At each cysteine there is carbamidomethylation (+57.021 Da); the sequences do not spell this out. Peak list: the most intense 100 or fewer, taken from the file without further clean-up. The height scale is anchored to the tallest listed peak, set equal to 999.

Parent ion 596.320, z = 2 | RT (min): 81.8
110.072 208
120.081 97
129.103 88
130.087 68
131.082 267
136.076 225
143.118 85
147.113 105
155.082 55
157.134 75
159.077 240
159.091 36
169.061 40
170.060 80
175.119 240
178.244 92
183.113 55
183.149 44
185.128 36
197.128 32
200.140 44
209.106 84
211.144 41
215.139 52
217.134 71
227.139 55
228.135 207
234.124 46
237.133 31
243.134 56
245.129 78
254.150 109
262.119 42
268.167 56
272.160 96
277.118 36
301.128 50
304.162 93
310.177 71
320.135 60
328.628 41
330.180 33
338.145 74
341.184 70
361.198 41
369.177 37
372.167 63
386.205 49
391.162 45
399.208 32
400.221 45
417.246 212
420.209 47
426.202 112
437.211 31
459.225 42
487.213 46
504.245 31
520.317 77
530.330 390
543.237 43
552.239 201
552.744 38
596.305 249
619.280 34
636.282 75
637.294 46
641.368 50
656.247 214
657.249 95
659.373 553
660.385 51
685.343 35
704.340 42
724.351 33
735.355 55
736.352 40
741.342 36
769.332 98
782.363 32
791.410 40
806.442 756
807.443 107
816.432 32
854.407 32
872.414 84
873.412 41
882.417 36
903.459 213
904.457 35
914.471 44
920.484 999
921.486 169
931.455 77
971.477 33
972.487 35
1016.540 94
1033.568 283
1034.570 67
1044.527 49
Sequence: SALNFEILER 99%
Modified residues: none; Share of listed intensity explained: 57%; Cleavages seen: 8 of 9; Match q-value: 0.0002; Measured neutral mass: 1190.625 Da; Order not fixed by the main ion series: S1-A2
Peak identities: 120.081 [immonium F], 131.082 [a2], 157.134 [int AL-CO], 159.077 [b2], 175.119 [y1], 185.128 [int AL], 200.140 [int LN-CO], 215.139 [int EI-CO], 228.135 [int LN], 234.124 [int NF-CO], 243.134 [int EI], 254.150 [b3-H2O], 262.119 [int NF], 272.160 [b3], 277.118 [int FE], 304.162 [y2], 369.177 [b4-NH3], 386.205 [b4], 391.162 [int NFE], 400.221 [y3-NH3], 417.246 [y3], 504.245 [int LNFE], 530.330 [y4], 641.368 [y5-H2O], 659.373 [y5], 806.442 [y6], 807.443 [y6 isotope], 903.459 [y7-NH3], 904.457 [y7-NH3 isotope], 920.484 [y7], 921.486 [y7 isotope], 1016.540 [y8-NH3], 1033.568 [y8], 1034.570 [y8 isotope]

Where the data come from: Origin (species): Moorella thermoacetica ATCC 39073. Recorded for this sample: strain: ATCC 39073. The proteins underwent trypsin digestion. Acquisition: HCD on Orbitrap Fusion Lumos.